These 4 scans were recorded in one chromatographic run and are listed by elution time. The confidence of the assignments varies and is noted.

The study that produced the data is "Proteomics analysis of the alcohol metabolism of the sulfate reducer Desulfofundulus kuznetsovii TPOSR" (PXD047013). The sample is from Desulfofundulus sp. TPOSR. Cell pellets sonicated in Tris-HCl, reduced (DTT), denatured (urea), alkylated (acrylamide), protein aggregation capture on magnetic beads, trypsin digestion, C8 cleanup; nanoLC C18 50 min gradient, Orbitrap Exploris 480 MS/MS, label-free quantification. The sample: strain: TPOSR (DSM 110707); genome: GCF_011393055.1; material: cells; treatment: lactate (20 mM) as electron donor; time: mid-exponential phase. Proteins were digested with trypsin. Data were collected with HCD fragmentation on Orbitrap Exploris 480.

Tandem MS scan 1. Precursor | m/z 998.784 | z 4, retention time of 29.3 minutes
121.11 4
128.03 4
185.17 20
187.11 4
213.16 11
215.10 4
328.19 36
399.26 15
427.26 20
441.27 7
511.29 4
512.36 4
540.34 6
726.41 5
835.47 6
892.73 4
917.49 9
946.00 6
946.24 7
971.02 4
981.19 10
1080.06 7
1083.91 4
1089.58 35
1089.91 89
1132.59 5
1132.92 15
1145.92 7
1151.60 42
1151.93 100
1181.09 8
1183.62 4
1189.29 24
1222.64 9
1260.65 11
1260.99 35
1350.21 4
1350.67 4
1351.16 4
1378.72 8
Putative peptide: no confident match

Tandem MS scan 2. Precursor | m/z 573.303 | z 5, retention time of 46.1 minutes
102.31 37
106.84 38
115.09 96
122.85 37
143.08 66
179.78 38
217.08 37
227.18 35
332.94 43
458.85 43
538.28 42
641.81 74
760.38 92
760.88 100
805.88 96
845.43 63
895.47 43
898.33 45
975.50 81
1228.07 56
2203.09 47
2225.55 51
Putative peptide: AALNHPELEVVAVNDLTDAGTLAHLLK with a calcium ion in place of two protons (+37.947 Da) (unlocalised) (confidence 0.40)
Marked peaks:
a2+: 115.09
b2+: 143.08
y14++: 760.38
y14++ M+1: 760.88
b15++: 805.88
y16++: 845.43
b9+: 975.50

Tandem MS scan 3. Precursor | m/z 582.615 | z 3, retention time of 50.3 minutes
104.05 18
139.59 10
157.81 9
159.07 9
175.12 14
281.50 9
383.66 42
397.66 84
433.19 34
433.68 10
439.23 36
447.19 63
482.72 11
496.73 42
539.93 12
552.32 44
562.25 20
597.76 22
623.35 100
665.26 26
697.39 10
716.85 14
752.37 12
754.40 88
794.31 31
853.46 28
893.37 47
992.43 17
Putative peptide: AGNAALEEVVMALYTR with a calcium ion in place of two protons (+37.947 Da); the site is not settled (confidence 0.90)
From protein: 2-isopropylmalate synthase (leuA, A0A1M6E579)
Marked peaks:
immonium M: 104.05
y1+: 175.12
y3+: 439.23
y14+++: 539.93
y4+: 552.32
y5+: 623.35
b7+: 665.26
y12++: 716.85
y13++: 752.37
y6+: 754.40
b8+: 794.31
y7+: 853.46
b9+: 893.37
b10+: 992.43

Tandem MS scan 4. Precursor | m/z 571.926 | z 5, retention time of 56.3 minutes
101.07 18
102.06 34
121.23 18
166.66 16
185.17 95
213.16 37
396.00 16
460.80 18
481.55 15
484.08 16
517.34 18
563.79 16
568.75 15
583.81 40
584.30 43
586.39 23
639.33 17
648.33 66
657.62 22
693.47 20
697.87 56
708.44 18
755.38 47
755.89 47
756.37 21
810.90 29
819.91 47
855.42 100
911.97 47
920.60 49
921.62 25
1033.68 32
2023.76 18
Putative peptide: IVQAGKPLLIIAEDVEGEALATLVLNK with a calcium ion in place of two protons (+37.947 Da) (unlocalised) (confidence 0.40)
Marked peaks:
immonium Q: 101.07
immonium E: 102.06
a2+: 185.17
b2+: 213.16
b9++: 460.80
b10++: 517.34
y11++: 583.81
y5+: 586.39
y12-H2O++: 639.33
y12++: 648.33
y13++: 697.87
y14++: 755.38
y14++ M+1: 755.89
y15-H2O++: 810.90
y15++: 819.91
y16++: 855.42
y17++: 911.97
b9+: 920.60
b10+: 1033.68